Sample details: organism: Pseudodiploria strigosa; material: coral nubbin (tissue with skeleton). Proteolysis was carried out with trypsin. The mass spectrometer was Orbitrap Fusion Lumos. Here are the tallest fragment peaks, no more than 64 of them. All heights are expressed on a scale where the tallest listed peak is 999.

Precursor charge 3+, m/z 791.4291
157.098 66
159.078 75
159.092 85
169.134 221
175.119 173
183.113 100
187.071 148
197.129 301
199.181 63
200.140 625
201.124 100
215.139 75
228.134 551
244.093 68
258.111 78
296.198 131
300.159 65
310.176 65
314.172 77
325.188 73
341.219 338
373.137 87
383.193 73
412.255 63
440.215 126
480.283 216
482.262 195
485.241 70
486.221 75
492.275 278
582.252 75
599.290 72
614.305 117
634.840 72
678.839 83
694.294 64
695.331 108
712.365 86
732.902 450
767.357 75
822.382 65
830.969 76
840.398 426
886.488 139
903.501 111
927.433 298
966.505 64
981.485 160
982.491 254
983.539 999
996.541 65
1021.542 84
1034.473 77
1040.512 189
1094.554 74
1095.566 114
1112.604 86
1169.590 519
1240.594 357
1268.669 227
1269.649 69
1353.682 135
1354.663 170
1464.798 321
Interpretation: AGENLNLPVPVVGEPPATKQWR
Estimated probability: 99%
Molecular formula: C107H170N30O31 | Theoretical neutral mass: 2371.2648 Da | Mass error: +0.3 ppm | Explained intensity: 45% | Bond coverage: 11 of 21
Fragment ions: 159.09 immonium W; 175.12 y1; 258.11 b3; 296.20 int(VPV); 325.19 int(NLP); 341.22 int(LNL); 383.19 int(VGEP); 482.26 int(PVVGE); 485.24 b5; 492.28 y8^2+; 582.25 b6-17; 599.29 b6; 634.84 y11^2+; 695.33 b7-17; 712.37 b7; 732.90 y13^2+; 830.97 y15^2+; 886.49 y7; 966.51 y8-17; 983.54 y8; 1094.55 y9-18; 1095.57 y9-17; 1112.60 y9; 1169.59 y10; 1268.67 y11; 1464.80 y13